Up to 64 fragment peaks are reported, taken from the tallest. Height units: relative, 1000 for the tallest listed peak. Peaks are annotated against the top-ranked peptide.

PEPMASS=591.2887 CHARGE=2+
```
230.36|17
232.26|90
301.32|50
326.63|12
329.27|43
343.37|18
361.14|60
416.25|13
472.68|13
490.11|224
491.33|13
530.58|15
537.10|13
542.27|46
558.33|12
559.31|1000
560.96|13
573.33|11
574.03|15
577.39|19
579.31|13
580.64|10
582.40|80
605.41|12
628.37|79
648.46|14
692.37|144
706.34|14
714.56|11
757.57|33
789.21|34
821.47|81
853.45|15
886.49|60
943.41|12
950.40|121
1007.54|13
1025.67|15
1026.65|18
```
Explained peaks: y2 +GR (232.26), y3 +E (361.14), y4 +E (490.11), b1 +[+229.1629]-V (329.27), b4 +M[+15.9949]TD (692.37), b5 +E (821.47), b6 +E (950.40), b3-H2O (559.31), a1 (301.32), parent-H2O++ (582.40)
Ranked matches:
- [+229.1629]-VM[+15.9949]TDEEGR: firm, 99%
Mods: a TMT 6/10/11-plex tag on the N-terminus and oxidation on M2; Monoisotopic mass: 1180.5597 Da; Explained intensity: 76%; Bond coverage: 4 of 7; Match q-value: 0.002; Protein's organism: Drosophila melanogaster; Precursor neutral mass: 1180.563 Da; Residues the ladder does not order: M2-D4, G7-R8

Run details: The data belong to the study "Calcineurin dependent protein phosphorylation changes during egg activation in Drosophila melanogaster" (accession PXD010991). Organism(s): Drosophila melanogaster. Recorded for this sample: material: mature oocytes and activated unfertilized eggs (mixed in TMT set); extract: global proteome (high-pH reversed-phase fractions combined); mixed conditions: control and calcineurin-perturbed germline, oocyte and activated egg. Proteins were subjected to digestion with trypsin. For these measurements the instrument was Orbitrap Fusion. Fragment masses are of low resolution, good to about 0.5 m/z.